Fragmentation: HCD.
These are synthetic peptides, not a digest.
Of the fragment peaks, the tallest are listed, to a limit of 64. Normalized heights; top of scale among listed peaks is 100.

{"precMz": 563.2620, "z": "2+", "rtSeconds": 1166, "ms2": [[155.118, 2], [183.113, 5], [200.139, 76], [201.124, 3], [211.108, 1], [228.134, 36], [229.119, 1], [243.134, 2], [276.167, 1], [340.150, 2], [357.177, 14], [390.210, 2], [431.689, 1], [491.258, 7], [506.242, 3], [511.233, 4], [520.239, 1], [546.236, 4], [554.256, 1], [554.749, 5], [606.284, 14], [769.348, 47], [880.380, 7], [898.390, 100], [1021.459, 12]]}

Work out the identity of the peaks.
y2+ +TR (276.167), y3+ +N (390.210), y4+ +T (491.258), y5+ +D (606.284), y6+ +Y (769.348), y7+ +E (898.390), y8++ +I (506.242), b2+ +NI (228.134), b3+ +E (357.177), b4+ +Y (520.239), y7-H2O+ (880.380), b2-NH3+ (211.108), b3-NH3+ (340.150), a2+ (200.139), p-H2O++ (554.256), p-NH3++ (554.749), internal-IE (243.134)

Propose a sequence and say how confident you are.
NIEYDTNTR - 99%